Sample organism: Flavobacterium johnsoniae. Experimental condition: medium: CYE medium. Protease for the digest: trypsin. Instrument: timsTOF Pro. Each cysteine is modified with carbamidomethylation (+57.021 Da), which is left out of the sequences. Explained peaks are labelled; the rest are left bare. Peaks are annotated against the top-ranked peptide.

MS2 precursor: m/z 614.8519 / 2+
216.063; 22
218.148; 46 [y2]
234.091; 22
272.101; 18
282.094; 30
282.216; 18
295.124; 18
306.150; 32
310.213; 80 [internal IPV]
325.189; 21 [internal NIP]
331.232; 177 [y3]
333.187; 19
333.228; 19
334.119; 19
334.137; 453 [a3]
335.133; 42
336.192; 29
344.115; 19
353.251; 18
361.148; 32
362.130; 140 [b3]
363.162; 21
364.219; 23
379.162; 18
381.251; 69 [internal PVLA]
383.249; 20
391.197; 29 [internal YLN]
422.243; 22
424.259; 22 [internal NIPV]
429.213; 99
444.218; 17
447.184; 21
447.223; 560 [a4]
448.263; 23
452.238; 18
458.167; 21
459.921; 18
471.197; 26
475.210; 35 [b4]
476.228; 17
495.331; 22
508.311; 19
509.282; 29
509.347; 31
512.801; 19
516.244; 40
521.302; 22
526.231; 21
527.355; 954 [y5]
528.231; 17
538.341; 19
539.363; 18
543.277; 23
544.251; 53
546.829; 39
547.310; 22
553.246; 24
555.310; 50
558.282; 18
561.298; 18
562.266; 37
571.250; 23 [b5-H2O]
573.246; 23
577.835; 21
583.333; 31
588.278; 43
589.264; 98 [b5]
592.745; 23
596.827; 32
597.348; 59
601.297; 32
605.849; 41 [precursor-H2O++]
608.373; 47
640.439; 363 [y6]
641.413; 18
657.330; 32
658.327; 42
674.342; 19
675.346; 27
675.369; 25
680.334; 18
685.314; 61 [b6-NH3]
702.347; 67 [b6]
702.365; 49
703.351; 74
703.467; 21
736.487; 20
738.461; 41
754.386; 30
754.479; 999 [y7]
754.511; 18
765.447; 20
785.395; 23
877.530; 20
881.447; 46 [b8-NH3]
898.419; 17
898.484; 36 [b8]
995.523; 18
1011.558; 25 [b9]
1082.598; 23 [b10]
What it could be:
  TN(-nh3)YLNIPVLAK (confidence 0.65)